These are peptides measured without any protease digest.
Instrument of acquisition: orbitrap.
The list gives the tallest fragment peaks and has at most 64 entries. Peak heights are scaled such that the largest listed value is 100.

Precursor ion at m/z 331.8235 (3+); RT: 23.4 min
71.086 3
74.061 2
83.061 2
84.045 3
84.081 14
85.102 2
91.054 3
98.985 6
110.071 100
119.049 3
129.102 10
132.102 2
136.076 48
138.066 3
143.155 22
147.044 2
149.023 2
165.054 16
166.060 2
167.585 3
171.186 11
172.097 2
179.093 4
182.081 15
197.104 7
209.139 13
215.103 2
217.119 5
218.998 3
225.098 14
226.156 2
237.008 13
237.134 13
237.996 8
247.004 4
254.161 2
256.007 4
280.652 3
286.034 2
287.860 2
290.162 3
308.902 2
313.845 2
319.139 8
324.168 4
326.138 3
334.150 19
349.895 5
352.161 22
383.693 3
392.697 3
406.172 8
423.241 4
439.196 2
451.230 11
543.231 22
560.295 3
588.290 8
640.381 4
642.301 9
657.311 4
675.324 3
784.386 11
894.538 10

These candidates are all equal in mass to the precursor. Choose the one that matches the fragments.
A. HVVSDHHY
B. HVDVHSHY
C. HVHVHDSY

HVDVHSHY, option B. Counting the matched b and y ions gives 5 for A, 10 for B and 2 for C.

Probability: 0.99
Interpreted peaks:
182.081	y1
319.139	y2
406.172	y3
543.231	y4
642.301	y5
237.134	b2
352.161	b3
451.230	b4
588.290	b5
675.324	b6
334.150	b3-H2O
657.311	b6-H2O
209.139	a2
324.168	a3
560.295	a5
197.104	HS-CO internal
215.103	VD internal
225.098	HS internal
439.196	DVHS internal
110.071	imm(H)
136.076	imm(Y)